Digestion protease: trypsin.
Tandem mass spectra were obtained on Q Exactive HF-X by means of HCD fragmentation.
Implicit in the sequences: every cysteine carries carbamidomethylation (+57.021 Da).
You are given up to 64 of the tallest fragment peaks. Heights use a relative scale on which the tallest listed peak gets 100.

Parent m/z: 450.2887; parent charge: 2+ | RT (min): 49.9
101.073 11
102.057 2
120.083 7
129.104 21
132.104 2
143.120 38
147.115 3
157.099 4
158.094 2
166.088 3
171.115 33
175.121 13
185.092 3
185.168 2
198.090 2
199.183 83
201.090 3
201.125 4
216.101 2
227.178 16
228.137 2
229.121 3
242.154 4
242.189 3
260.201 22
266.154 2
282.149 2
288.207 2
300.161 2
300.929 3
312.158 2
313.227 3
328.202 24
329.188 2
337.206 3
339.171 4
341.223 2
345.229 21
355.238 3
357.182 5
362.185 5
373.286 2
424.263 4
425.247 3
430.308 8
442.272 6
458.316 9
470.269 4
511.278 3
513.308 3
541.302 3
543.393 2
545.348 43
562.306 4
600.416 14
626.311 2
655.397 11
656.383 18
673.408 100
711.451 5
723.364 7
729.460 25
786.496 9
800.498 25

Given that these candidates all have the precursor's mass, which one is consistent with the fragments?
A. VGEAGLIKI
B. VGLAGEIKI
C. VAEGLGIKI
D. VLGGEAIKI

Result: C, VAEGLGIKI. Matched fragment ions of the b and y series: 7 for A, 6 for B, 12 for C and 4 for D.

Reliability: high, 99%
Fragment matches:
Imm-E: 102.057
y(1)+: 132.104
a(2)+: 143.120
b(2)+: 171.115
internal GLG: 228.137
y(2)-H2O+: 242.189
y(2)+: 260.201
b(3)-H2O+: 282.149
b(3)+: 300.161
a(4)+: 329.188
b(4)-H2O+: 339.171
internal GLGI: 341.223
b(4)+: 357.182
y(3)+: 373.286
y(4)+: 430.308
a(5)+: 442.272
b(5)+: 470.269
y(5)+: 543.393
y(6)+: 600.416
y(7)-H2O+: 711.451
y(7)+: 729.460
y(8)+: 800.498